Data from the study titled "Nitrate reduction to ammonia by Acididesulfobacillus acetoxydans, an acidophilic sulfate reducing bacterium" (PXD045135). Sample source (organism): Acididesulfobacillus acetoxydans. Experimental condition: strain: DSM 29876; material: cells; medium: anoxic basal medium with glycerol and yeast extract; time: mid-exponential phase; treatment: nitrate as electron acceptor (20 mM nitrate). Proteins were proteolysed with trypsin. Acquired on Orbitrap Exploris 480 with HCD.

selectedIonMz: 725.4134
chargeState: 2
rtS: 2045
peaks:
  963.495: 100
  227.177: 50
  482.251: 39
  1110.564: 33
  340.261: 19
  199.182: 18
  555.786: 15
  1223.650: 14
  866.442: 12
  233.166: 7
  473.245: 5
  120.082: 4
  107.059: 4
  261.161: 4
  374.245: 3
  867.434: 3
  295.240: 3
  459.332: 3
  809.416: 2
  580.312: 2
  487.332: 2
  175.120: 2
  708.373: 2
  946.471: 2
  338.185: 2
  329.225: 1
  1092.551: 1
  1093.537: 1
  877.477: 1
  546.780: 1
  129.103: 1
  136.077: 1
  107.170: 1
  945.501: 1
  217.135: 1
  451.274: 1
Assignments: 175.120 [y1 +R], 338.185 [y2 +Y], 451.274 [y3 +I], 580.312 [y4 +E], 708.373 [y5 +Q], 809.416 [y6 +T], 866.442 [y7 +G], 963.495 [y8 +P], 482.251 [y8^2], 1110.564 [y9 +F], 555.786 [y9^2], 1223.650 [y10 +I], 227.177 [b2 +LL], 340.261 [b3 +I], 487.332 [b4 +F], 946.471 [y8-17], 473.245 [y8-18^2], 1092.551 [y9-18], 1093.537 [y9-17], 546.780 [y9-18^2], 199.182 [a2], 459.332 [a4], 233.166 [IF-28 internal], 261.161 [IF internal], 374.245 [LIF internal], 120.082 [immonium F], 136.077 [immonium Y]
Suggested sequence: LLIFPGTQEIYR (almost certain)
Mods: none
Formula: C69H108N16O18
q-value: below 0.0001
Protein's organism: Acididesulfobacillus acetoxydans
Order not fixed by the main ion series: none